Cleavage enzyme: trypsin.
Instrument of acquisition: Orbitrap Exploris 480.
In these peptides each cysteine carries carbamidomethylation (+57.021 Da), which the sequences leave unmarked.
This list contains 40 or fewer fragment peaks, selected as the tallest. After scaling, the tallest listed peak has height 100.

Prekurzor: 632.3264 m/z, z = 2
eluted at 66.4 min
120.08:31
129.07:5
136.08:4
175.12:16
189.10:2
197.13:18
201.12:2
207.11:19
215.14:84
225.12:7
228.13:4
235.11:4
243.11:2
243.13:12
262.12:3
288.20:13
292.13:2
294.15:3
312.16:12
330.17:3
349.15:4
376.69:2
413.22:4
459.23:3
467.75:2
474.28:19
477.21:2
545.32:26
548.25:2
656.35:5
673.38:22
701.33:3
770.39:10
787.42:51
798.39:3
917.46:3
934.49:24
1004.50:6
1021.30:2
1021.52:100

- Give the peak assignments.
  {"120.08": "imm(F)", "175.12": "y1", "201.12": "internal-IS", "207.11": "internal-SF-CO", "215.14": "a2", "225.12": "b2-H2O", "235.11": "internal-SF", "243.11": "internal-NQ", "243.13": "b2", "262.12": "internal-FN", "288.20": "y2", "312.16": "b3-H2O", "330.17": "b3", "349.15": "internal-SFN", "467.75": "y7²⁺", "474.28": "y3", "477.21": "internal-SFNQ", "545.32": "y4", "656.35": "y5-NH3", "673.38": "y5", "701.33": "b6-H2O", "770.39": "y6-NH3", "787.42": "y6", "917.46": "y7-NH3", "934.49": "y7", "1004.50": "y8-NH3", "1021.52": "y8"}

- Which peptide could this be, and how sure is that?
  EISFNQAWLR
Certainty: almost certain, 99%
Lower-ranked matches: none found

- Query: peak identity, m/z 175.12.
  Ion y1 is the peak at m/z 175.12: the last residue (R), charge 1+.